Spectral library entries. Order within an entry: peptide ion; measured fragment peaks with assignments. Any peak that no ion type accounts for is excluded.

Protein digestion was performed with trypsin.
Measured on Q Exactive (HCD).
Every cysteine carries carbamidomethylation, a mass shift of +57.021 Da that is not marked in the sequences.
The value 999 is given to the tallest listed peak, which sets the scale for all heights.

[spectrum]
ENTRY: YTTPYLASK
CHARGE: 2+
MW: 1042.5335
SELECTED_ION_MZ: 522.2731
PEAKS
74.060 ... 118 immonium T
84.081 ... 152 immonium K-NH3
86.096 ... 899 immonium L/I
129.102 ... 228 y1-H2O
130.086 ... 118 y1-NH3
136.076 ... 999 immonium Y
147.113 ... 155 y1
233.128 ... 59 internal PY-CO
234.144 ... 83 y2
237.122 ... 314 a2
247.108 ... 309 b2-H2O
261.124 ... 112 internal PY
265.118 ... 109 b2
305.181 ... 162 y3
339.694 ... 185 y6^2+
348.156 ... 87 b3-H2O
374.207 ... 145 internal PYL
381.214 ... 150 y7-H2O^2+
418.265 ... 146 y4
581.326 ... 103 y5
678.379 ... 457 y6
779.428 ... 227 y7
Confidence: very high, 99%